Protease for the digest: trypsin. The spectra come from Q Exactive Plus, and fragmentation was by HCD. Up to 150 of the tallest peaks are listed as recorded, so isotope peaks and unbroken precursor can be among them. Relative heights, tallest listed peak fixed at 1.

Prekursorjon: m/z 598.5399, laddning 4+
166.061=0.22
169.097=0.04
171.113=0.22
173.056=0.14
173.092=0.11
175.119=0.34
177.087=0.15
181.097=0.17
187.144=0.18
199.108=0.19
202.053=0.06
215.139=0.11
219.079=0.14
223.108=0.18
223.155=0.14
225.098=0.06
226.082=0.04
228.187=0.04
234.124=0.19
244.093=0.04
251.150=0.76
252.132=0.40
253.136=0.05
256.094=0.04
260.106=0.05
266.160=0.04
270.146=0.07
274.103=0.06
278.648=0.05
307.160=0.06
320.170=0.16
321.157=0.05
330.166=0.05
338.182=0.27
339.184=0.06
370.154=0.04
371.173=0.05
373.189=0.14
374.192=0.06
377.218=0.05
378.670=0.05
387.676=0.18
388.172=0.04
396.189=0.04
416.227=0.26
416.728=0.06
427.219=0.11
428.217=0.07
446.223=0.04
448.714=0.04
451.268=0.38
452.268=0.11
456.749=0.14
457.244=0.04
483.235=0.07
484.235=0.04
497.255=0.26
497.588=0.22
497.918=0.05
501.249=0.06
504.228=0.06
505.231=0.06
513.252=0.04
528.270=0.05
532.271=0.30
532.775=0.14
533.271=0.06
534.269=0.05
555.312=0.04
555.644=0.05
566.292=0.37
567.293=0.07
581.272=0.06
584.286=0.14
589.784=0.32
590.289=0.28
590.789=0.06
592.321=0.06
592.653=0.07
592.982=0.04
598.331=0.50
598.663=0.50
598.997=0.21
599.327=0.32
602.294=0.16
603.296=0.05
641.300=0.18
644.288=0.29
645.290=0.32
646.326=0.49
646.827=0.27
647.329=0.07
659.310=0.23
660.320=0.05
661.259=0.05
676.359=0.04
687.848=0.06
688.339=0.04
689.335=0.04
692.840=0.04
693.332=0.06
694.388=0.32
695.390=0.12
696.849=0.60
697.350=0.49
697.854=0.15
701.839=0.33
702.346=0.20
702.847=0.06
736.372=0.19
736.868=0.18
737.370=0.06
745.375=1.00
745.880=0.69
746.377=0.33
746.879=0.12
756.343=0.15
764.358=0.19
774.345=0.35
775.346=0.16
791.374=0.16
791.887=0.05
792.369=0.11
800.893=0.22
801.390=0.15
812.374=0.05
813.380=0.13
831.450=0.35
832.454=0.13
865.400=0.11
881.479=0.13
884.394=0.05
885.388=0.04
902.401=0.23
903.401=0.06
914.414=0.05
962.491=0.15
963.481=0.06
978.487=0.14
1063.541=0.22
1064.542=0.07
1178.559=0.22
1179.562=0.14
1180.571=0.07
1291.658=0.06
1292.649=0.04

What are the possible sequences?
1) IHSYTGDQPTLDTMHKDLYR: secure, 99%

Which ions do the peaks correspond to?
[(171.113, "internal PT-CO"), (173.056, "internal GD"), (175.119, "y1"), (181.097, "internal PT-H2O"), (187.144, "internal TL-CO"), (199.108, "internal PT"), (215.139, "internal TL"), (223.155, "a2"), (225.098, "internal HS"), (244.093, "internal DQ"), (251.150, "b2"), (256.094, "internal TGD-H2O"), (266.160, "internal HK"), (274.103, "internal TGD"), (320.170, "b3-H2O"), (321.157, "y2-NH3"), (330.166, "b6++"), (338.182, "b3"), (339.184, "b3 isotope"), (370.154, "internal TMH"), (378.670, "b7-H2O++"), (387.676, "b7++"), (416.227, "y6++"), (416.728, "y6++ isotope"), (427.219, "internal PTLD"), (451.268, "y3"), (452.268, "y3 isotope"), (483.235, "b4-H2O"), (484.235, "b4-H2O isotope"), (497.255, "y12+++"), (497.588, "y12+++ isotope"), (497.918, "y12+++ 2nd isotope"), (501.249, "b4"), (528.270, "internal PTLDT"), (532.271, "y8++"), (532.775, "y8++ isotope"), (533.271, "y8++ 2nd isotope"), (566.292, "y4"), (567.293, "y4 isotope"), (581.272, "y9-NH3++"), (584.286, "b5-H2O"), (589.784, "y9++"), (590.289, "y9++ isotope"), (590.789, "y9++ 2nd isotope"), (602.294, "b5"), (603.296, "b5 isotope"), (641.300, "b6-H2O"), (646.326, "y10++"), (646.827, "y10++ isotope"), (647.329, "y10++ 2nd isotope"), (659.310, "b6"), (687.848, "y11-H2O++"), (688.339, "y11-NH3++"), (694.388, "y5"), (695.390, "y5 isotope"), (696.849, "y11++"), (697.350, "y11++ isotope"), (697.854, "y11++ 2nd isotope"), (736.372, "y12-H2O++"), (736.868, "y12-H2O++ isotope"), (737.370, "y12-H2O++ 2nd isotope"), (745.375, "y12++"), (745.880, "y12++ isotope"), (746.377, "y12++ 2nd isotope"), (746.879, "y12++ 3rd isotope"), (774.345, "b7"), (775.346, "b7 isotope"), (800.893, "y13-NH3++"), (801.390, "y13-NH3++ isotope"), (831.450, "y6"), (832.454, "y6 isotope"), (884.394, "b8-H2O"), (902.401, "b8"), (903.401, "b8 isotope"), (962.491, "y7"), (1063.541, "y8"), (1064.542, "y8 isotope"), (1178.559, "y9"), (1179.562, "y9 isotope"), (1180.571, "y9 2nd isotope"), (1291.658, "y10")]

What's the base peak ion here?
The peak at m/z 745.375 is the ion y12++, which here means the last 12 residues (PTLDTMHKDLYR), charge 2+.

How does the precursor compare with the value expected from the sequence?
Error in ppm: -0.8 (calculated m/z 598.5404).

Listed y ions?
y1, y3, y4, y5, y6, y7, y8, y9, y10, y11 and y12.

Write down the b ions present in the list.
b2, b3, b4, b5, b6, b7 and b8.